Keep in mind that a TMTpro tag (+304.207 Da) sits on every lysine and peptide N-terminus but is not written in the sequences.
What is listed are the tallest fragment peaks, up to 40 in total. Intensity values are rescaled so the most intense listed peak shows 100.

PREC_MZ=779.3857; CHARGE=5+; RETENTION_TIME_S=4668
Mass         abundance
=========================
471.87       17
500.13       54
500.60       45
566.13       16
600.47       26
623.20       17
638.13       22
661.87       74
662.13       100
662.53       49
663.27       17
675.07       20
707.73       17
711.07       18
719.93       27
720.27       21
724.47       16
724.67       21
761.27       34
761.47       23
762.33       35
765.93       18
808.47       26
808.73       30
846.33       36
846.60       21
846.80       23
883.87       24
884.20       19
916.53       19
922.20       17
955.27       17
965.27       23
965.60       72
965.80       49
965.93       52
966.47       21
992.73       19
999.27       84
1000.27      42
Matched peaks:
500.13: y8^2
675.07: y5
720.27: b4
884.20: y7-H2O
955.27: y15^2
999.27: y8
1000.27: y8 13C
Ranked matches: {"ADN(+0.98)NFNKEQQNAFYEILNMPNLNEEQR": 0.25, "ADNN(+0.98)FNKEQQNAFYEILNMPNLNEEQR": 0.25, "ADNNFN(+0.98)KEQQNAFYEILNMPNLNEEQR": 0.05}

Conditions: organism=Homo sapiens. Sample details: material: pluripotent stem cell chromatin; extract: anti-PCGF3+5 chromatin immunoprecipitation (RIME). Digestion: trypsin. Precursors were fragmented using CID; instrument: Orbitrap Fusion Lumos. Fragment masses are of low resolution, good to about 0.5 m/z.